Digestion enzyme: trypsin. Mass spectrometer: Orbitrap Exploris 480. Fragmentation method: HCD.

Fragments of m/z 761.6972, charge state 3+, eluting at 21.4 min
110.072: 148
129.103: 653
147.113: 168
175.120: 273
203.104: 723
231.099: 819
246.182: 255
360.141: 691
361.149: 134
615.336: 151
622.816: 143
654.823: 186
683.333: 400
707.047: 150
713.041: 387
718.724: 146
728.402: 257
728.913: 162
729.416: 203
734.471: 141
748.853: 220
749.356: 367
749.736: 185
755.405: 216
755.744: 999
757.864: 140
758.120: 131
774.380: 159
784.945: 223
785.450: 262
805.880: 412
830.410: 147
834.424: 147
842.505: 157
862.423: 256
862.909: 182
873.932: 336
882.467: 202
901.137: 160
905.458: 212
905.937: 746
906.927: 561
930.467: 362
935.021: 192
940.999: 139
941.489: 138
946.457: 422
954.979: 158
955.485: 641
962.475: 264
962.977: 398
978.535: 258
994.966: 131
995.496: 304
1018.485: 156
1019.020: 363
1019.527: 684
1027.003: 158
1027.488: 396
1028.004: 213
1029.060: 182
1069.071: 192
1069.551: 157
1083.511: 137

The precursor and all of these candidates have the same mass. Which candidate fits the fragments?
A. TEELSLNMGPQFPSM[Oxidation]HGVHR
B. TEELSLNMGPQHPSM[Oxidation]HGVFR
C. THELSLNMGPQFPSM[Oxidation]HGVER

Answer: B (TEELSLNMGPQHPSM[Oxidation]HGVFR). Tally of matched b and y ions: 12 for A, 14 for B and 1 for C.

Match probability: 0.99
Peak identities: {"Imm-H": 110.072, "y1+": 175.120, "a2+": 203.104, "b2+": 231.099, "b3+": 360.141, "y5+": 615.336, "y11++": 654.823, "y12++": 683.333, "y13++": 748.853, "y13++ M+1": 749.356, "y14++": 805.880, "y15++": 862.423, "y16-CH4SO++": 873.932, "y8-CH4SO+": 882.467, "y16++": 905.937, "y8+": 946.457, "y17++": 962.475, "y17++ M+1": 962.977, "y18-NH3++": 1018.485, "y9-CH4SO+": 1019.527, "y18++": 1027.003, "y9+": 1083.511}